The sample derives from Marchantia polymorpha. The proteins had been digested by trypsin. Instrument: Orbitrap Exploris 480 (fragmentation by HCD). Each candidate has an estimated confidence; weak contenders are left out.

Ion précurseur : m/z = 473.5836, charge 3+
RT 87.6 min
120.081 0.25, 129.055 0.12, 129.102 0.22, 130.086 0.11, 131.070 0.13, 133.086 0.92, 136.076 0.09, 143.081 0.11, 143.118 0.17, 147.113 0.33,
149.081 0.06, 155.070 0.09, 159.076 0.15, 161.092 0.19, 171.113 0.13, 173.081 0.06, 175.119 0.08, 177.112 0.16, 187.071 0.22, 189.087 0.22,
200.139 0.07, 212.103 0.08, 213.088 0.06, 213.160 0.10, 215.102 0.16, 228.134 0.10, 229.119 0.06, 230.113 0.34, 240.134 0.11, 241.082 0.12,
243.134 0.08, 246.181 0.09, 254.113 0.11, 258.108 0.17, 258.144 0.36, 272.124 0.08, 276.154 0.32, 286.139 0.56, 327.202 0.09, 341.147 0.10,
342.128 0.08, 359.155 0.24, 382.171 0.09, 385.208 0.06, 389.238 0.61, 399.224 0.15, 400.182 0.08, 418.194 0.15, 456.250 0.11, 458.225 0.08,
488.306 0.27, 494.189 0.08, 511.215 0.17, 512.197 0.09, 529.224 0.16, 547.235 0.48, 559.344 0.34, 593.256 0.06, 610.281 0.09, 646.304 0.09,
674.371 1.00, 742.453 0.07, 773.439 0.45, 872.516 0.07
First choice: STTQEVVDAVLEK
Est. probability: 99%
Modified residues: none
Intensity explained: 70%
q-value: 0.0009
Organism: Marchantia polymorpha
Measured neutral mass: 1417.729 Da
Specificity: one end was not made by the enzyme
Residues whose order the peaks leave open: S1-T2, T3-Q4
Fragment assignments: y_1-18 129.102 | y_1-17 130.086 | int AV-28 143.118 | y_1 147.113 | int DA-28 159.076 | a_2 161.092 | int AV 171.113 | int DA 187.071 | b_2 189.087 | int TQ-18 212.103 | int VL 213.160 | int VD 215.102 | int EV 229.119 | int TQ 230.113 | int LE 243.134 | int QE 258.108 | y_2-18 258.144 | b_3-18 272.124 | y_2 276.154 | int VDA 286.139 | int TQE-18 341.147 | int TQE 359.155 | int VVDA 385.208 | y_3 389.238 | int DAVL 399.224 | b_4-18 400.182 | b_4 418.194 | int TQEV 458.225 | y_4 488.306 | b_5-18 529.224 | b_5 547.235 | y_5 559.344 | b_6 646.304 | y_6 674.371 | y_7 773.439 | y_8 872.516